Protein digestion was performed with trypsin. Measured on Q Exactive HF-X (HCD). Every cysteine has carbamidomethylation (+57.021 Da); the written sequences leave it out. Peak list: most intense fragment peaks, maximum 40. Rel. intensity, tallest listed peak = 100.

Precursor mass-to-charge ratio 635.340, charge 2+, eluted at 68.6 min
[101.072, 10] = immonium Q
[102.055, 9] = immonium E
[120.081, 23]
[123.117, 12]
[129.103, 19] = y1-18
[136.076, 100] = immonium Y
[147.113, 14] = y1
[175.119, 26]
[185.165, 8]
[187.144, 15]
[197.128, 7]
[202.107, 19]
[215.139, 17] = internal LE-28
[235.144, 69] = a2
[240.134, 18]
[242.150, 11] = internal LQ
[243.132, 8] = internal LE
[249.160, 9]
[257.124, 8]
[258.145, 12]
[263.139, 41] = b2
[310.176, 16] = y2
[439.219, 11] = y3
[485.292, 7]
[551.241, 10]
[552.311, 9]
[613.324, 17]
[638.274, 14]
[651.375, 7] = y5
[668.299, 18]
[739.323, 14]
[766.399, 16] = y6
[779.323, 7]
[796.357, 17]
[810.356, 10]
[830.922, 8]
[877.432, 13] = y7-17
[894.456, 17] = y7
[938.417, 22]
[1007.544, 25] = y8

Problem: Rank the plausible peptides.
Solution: VYLQDVLEYK
Confidence in the match: high, 99%

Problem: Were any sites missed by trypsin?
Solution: No, none.

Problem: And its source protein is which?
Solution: 60S ribosomal protein L17 (Esi_0263_0041, D7FU31), residues 45 to 54.

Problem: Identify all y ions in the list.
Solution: y1, y2, y3, y5, y6, y7 and y8.

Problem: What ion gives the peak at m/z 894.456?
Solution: The m/z 894.456 peak is y7, meaning the last 7 residues (QDVLEYK), charge 1+.